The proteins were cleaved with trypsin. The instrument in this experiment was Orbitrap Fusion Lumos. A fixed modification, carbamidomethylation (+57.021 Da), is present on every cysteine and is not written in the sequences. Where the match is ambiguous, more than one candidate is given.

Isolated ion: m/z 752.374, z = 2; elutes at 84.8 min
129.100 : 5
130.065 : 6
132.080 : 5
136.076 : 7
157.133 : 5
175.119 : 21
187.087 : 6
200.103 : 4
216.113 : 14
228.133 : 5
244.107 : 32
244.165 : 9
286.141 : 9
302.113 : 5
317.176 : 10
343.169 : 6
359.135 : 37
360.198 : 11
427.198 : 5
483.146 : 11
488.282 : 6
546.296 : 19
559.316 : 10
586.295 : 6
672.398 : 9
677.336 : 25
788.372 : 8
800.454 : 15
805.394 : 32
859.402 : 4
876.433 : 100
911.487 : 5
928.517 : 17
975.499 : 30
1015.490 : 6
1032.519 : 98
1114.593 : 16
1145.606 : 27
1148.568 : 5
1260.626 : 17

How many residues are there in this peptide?
Peptide length = 14 residues.

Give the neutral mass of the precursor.
Applying (m/z − 1.00728) × 2 yields 1502.733 Da.

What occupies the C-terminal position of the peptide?
Arginine, written R.

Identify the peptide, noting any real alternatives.
- GWDLGVAQMSVGQR [almost certain]

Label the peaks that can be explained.
876.43: y(8)+
1032.52: y(10)+
359.14: b(3)+
805.39: y(7)+
244.11: b(2)+
975.50: y(9)+
1145.61: y(11)+
677.34: y(6)+
175.12: y(1)+
546.30: y(5)+
1260.63: y(12)+
216.11: a(2)+
360.20: y(3)+
286.14: DLG internal
788.37: y(7)-NH3+
1015.49: y(10)-NH3+
343.17: y(3)-NH3+
228.13: GVA internal
302.11: WD internal
859.40: y(8)-NH3+
200.10: AQ internal
Apparently also in the isolation window: MEQWQQLAALER (2+), giving y(4)+ 488.28, y(5)+ 559.32, y(6)+ 672.40, y(7)+ 800.45, y(8)+ 928.52, y(9)+ 1114.59